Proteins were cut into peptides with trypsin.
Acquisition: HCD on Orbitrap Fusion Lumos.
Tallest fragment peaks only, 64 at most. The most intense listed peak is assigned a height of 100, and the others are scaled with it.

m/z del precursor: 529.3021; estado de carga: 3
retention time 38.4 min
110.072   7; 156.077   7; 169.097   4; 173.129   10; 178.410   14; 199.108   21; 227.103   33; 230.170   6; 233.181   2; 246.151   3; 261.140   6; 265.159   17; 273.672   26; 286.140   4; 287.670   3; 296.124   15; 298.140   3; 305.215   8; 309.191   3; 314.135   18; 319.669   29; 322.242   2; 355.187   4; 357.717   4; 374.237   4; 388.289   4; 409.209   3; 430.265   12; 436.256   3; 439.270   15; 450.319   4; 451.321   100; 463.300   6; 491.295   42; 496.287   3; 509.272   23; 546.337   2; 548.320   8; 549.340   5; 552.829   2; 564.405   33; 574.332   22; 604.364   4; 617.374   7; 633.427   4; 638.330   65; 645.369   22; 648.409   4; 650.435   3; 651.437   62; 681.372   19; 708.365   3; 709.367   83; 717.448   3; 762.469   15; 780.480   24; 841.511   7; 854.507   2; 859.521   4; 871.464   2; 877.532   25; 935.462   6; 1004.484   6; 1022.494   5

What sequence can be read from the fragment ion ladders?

Taking the precursor at m/z 529.3021 with its charge of 3+, we get a neutral mass of 1584.884 Da.

y series | from C-terminus | start H2O + H+ (19.018):
y1 451.321: +432.303 = K(+304.21)
y2 564.405: +113.084 = L/I
y3 651.437: +87.032 = S
y4 780.480: +129.043 = E
y5 877.532: +97.052 = P
Subtract the last y ion from the whole peptide (MH+): 708.36 = an unread stretch

b-ion series, N-terminus onward, starting at 1.007 (a proton):
b1 491.295: +490.288 = W with the terminal +304.21
b2 638.330: +147.035 = M(+15.99)
b3 709.367: +71.037 = A
b5 935.462: +226.095 = perhaps E + P (order unknown)
b6 1022.494: +87.032 = S
Going from the last b ion to the whole peptide (MH+ minus water): 545.39 = perhaps K(+304.21) + L/I (order unknown)

This spectrum was matched to (tmtpro)-WM(ox)APESLK(tmtpro), which has a computed mass of 1584.883 Da. The mass differences alone cannot distinguish L from I.

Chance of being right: 99%
Peak labels:
y1: 451.321
b3: 709.367
b2: 638.330
y3: 651.437
b1: 491.295
internal PE: 227.103
y2: 564.405
y5: 877.532
y4: 780.480
b3-CH4SO: 645.369
b2-CH4SO: 574.332
internal PE-CO: 199.108
a3: 681.372
internal PES: 314.135
y5^2+: 439.270
internal PES-H2O: 296.124
y4-H2O: 762.469
y5-H2O^2+: 430.265
whole tag: 305.215
a1: 463.300
b6-H2O: 1004.484
b5: 935.462
b6: 1022.494
y3-H2O: 633.427
internal AP: 169.097
y5-H2O: 859.521
internal APE: 298.140
b5-CH4SO: 871.464